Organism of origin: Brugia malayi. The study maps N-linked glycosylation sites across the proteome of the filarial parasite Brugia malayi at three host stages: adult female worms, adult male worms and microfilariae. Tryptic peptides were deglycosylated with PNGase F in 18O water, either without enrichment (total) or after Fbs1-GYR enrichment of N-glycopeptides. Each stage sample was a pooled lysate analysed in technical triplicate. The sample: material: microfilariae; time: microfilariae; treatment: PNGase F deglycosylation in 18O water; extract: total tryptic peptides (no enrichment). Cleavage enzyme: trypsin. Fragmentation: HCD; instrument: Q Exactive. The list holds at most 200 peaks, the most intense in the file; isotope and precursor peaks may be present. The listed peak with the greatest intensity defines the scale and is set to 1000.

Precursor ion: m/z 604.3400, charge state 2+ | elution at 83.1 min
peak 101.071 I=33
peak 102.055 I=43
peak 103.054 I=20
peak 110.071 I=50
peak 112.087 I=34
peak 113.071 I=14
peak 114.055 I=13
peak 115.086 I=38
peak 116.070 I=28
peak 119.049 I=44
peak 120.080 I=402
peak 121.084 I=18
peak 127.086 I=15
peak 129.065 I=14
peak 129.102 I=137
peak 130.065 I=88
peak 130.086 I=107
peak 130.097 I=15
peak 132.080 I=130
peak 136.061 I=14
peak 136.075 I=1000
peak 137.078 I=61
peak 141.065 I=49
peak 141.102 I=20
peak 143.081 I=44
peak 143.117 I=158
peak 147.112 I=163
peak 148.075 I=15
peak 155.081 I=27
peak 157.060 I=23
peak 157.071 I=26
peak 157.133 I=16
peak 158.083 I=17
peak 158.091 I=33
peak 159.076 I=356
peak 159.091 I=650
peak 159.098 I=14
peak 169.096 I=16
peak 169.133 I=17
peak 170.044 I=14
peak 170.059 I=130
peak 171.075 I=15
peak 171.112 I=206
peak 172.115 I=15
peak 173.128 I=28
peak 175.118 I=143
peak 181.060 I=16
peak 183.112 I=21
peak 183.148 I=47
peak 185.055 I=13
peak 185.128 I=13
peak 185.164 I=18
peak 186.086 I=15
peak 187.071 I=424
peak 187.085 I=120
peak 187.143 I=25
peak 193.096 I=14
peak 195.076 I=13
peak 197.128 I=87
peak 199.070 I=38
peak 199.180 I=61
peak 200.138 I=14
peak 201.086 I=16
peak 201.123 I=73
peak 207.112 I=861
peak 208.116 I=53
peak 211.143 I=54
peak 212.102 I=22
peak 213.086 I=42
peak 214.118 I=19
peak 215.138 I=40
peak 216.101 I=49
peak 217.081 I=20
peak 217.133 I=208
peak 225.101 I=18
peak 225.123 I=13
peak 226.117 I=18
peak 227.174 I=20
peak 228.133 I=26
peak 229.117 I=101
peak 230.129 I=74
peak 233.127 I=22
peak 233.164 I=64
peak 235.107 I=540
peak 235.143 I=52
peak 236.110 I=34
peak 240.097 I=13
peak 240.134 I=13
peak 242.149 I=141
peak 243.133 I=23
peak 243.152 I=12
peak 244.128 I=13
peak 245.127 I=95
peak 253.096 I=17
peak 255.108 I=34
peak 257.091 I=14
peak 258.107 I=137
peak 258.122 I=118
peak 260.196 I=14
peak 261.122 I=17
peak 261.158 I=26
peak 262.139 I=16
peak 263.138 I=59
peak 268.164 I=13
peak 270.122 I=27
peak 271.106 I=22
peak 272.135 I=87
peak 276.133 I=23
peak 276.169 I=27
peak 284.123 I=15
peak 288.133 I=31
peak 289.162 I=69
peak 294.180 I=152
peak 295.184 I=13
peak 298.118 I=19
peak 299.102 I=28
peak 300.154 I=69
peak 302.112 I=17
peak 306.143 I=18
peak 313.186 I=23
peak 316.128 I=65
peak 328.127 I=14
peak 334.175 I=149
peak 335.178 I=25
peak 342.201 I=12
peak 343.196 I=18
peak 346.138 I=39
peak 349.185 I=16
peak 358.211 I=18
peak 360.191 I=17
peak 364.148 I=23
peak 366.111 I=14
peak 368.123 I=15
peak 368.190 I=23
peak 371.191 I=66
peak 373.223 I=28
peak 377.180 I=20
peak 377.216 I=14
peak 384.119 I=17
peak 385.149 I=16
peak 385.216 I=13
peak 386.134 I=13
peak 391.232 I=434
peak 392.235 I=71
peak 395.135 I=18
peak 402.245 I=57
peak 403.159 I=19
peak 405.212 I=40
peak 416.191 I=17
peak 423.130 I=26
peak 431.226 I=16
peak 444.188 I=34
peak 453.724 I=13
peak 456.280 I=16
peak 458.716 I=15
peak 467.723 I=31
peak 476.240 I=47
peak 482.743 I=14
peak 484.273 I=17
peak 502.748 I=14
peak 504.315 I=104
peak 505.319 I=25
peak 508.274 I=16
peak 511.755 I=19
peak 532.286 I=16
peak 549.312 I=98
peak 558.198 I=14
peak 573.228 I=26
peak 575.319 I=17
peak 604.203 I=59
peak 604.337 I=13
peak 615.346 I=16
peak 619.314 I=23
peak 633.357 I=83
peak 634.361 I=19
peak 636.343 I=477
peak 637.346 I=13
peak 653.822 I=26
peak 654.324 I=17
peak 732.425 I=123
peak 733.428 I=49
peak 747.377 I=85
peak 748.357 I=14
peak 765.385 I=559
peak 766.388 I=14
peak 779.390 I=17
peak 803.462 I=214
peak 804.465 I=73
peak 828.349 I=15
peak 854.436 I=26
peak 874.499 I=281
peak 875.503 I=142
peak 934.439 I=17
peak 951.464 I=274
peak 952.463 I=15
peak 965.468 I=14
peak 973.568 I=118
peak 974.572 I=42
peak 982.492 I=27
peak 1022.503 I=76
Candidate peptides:
#1 AYVAAVELPFK [very high, 99%]
PTMs: none | Monoisotopic mass: 1206.6649 Da | Intensity explained: 43% | Cleavages seen: 9 of 10 | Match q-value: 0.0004 | Precursor neutral mass: 1206.665 Da
Matched peaks:
  102.06 immonium E
  120.08 immonium F
  121.08 immonium F iso1
  129.10 y1-H2O
  130.09 y1-NH3
  136.08 immonium Y
  137.08 immonium Y iso1
  147.11 y1
  207.11 a2
  208.12 a2 iso1
  235.11 b2
  236.11 b2 iso1
  242.15 int. VAA
  243.15 int. VAA iso1
  276.17 y2-H2O
  294.18 y2
  295.18 y2 iso1
  300.15 int. AVE
  334.18 b3
  335.18 b3 iso1
  342.20 int. VEL
  358.21 int. LPF
  371.19 int. AAVE
  373.22 y3-H2O
  377.22 a4
  391.23 y3
  392.24 y3 iso1
  405.21 b4
  504.32 y4
  505.32 y4 iso1
  575.32 b6
  604.34 p++
  615.35 y5-H2O
  633.36 y5
  634.36 y5 iso1
  732.43 y6
  733.43 y6 iso1
  803.46 y7
  804.47 y7 iso1
  874.50 y8
  875.50 y8 iso1
  973.57 y9
  974.57 y9 iso1
Likely co-fragmented peptide: DAAWESFINR, charge 2, m/z 604.79; its peaks: y1 175.12, b2 187.07, b3 258.11, y2 289.16, y3 402.25, b4 444.19, y4 549.31, b5 573.23, y5 636.34, y6 765.39, y7 951.46, y8 1022.50